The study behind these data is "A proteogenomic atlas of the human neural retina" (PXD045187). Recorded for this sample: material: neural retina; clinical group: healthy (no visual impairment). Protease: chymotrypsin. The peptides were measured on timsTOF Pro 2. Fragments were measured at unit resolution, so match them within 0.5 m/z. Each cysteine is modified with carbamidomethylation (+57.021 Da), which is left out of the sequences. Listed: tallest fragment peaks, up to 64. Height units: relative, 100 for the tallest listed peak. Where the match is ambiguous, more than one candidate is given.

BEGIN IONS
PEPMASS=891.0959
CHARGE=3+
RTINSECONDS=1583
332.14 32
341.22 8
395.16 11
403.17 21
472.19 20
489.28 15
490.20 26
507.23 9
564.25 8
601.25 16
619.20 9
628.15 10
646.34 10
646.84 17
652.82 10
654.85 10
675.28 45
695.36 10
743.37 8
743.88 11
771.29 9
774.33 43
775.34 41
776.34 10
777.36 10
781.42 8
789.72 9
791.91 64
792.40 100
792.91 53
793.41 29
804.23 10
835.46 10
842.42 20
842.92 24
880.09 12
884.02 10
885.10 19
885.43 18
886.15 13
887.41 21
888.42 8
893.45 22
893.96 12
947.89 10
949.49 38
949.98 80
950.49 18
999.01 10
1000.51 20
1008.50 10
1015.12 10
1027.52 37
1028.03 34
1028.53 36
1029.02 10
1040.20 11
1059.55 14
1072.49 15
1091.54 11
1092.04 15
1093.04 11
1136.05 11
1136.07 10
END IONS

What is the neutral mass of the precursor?
Evaluating 3 × (m/z − 1.00728) gives 2670.266 Da.

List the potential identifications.
- [+42.0106]-SSDASQGVITTPPPPSMPHKERYF	99%

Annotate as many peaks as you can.
y10^2 = 646.34, y12^2 = 743.37, y13^2 = 791.91, y14^2 = 842.42, y16^2 = 949.98, y17^2 = 999.01, y18^2 = 1027.52, y19^2 = 1092.04, b3 = 332.14, b4 = 403.17, b5 = 490.20, b7 = 675.28, b8 = 774.33, b9 = 887.41, b5-H2O = 472.19, b6-NH3 = 601.25, b11-NH3 = 1072.49, prec-H2O^3 = 885.43, b9 M+1 = 888.42

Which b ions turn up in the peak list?
b3, b4, b5, b7, b8 and b9.

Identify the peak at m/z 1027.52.
The peak at m/z 1027.52 belongs to y18^2, i.e. the last 18 residues (GVITTPPPPSMPHKERYF), charge 2+.

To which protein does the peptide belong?
Gamma-adducin (ADD3, Q9UEY8), residues 2 to 25.